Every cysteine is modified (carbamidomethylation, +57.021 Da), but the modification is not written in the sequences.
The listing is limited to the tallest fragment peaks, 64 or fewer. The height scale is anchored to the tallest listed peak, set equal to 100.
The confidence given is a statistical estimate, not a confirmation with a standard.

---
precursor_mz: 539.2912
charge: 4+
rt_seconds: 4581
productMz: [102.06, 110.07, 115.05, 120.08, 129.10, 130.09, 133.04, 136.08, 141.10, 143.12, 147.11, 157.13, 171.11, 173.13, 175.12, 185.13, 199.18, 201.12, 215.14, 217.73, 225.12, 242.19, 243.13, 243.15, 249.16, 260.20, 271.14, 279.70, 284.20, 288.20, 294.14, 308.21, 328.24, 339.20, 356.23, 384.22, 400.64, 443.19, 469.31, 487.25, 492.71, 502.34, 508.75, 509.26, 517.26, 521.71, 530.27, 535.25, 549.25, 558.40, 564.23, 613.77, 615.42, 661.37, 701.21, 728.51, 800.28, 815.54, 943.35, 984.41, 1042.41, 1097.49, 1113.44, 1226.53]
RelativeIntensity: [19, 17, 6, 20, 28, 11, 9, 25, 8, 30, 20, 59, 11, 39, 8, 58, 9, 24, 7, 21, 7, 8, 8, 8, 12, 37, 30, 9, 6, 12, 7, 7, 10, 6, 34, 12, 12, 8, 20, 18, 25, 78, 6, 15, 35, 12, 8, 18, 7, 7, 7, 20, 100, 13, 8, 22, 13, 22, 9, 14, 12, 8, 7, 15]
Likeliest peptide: LAVCQHCDLELSILK(gg)LK
Probability correct: 0.99
Chemical formula: C93H160N26O28S2
Precursor error: +0.9 ppm
Cleavages seen: 11 of 16
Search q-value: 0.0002
Protein: TRAF-type zinc finger domain-containing protein 1 (TRAFD1, O14545)
Species: Homo sapiens
Observed mass: 2153.136 Da
Peak assignments: 147.11 -> y_1+ +K, 260.20 -> y_2+ +L, 502.34 -> y_3+ +K(gg), 615.42 -> y_4+ +L, 308.21 -> y_4++, 728.51 -> y_5+ +I, 815.54 -> y_6+ +S, 185.13 -> b_2+ +LA, 284.20 -> b_3+ +V, 984.41 -> b_8+, 492.71 -> b_8++, 1097.49 -> b_9+ +L, 549.25 -> b_9++, 1226.53 -> b_10+ +E, 613.77 -> b_10++, 129.10 -> y_1-H2O+, 130.09 -> y_1-NH3+, 242.19 -> y_2-H2O+, 157.13 -> a_2+, 143.12 -> int(AV-CO), 171.11 -> int(AV), 173.13 -> int(LS-CO), 201.12 -> int(LS), 215.14 -> int(LE-CO), 225.12 -> int(LE-H2O), 243.13 -> int(LE), 328.24 -> int(LK(gg)-CO), 356.23 -> int(LK(gg)), 469.31 -> int(ILK(gg)), 102.06 -> imm(E), 110.07 -> imm(H), 133.04 -> imm(C(cam))

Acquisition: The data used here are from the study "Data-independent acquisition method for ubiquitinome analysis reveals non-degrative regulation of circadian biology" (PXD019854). The sample was sourced from Homo sapiens. Conditions of this sample: strain: U2OS; material: cells; treatment: MG132 (proteasome inhibitor); dose: 10 µM; time: 4 h; medium: DMEM with 10% fetal bovine serum; extract: diGly (K-ε-GG) antibody enrichment; fraction: pool P1. The protein sample was treated with trypsin for digestion. Run on Q Exactive, fragmented with HCD.